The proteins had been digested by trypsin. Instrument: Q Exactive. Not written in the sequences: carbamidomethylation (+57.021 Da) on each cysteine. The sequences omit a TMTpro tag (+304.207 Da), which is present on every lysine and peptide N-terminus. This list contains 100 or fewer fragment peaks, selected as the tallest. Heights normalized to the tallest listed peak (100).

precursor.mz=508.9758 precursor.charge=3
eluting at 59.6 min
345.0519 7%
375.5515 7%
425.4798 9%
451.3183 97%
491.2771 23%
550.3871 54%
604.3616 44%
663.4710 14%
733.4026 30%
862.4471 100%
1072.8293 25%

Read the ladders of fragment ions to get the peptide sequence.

The precursor ion at m/z 508.9758 carries charge 3+, so its neutral mass is 1523.906 Da.

With water plus a proton (19.018) as the starting point, the y ladder from the C-terminus reads:
y1 451.3183: +432.3005 = K(+304.21)
y2 550.3871: +99.0688 = V
y3 663.4710: +113.0839 = L/I
MH+ - last y ion: 861.44 = residues left unassigned

b ions in order from the N-terminus, measured from a proton (1.007):
b? 491.2771: +490.2698 = a gap (could be W, or A + D, or E + G, after taking off the terminal +304.21, in either order)
b? 604.3616: +113.0845 = L/I
b? 733.4026: +129.0410 = E
b? 862.4471: +129.0445 = E
MH+ minus water minus the last b ion: 644.46 = residues left unassigned

These singly charged ions give only part of the sequence: {490.2698}LEELVK. Leu and Ile weigh the same, so both are written L.

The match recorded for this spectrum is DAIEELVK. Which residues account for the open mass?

The gap of 490.2698 is (tmtpro)-DA, calculated 490.271.
The whole peptide comes to 1523.906 Da, against 1523.906 measured.

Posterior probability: 99%
Peak labels:
ion	m/z
y1	451.3183
b2	491.2771
y2	550.3871
b3	604.3616
y3	663.4710
b4	733.4026
b5	862.4471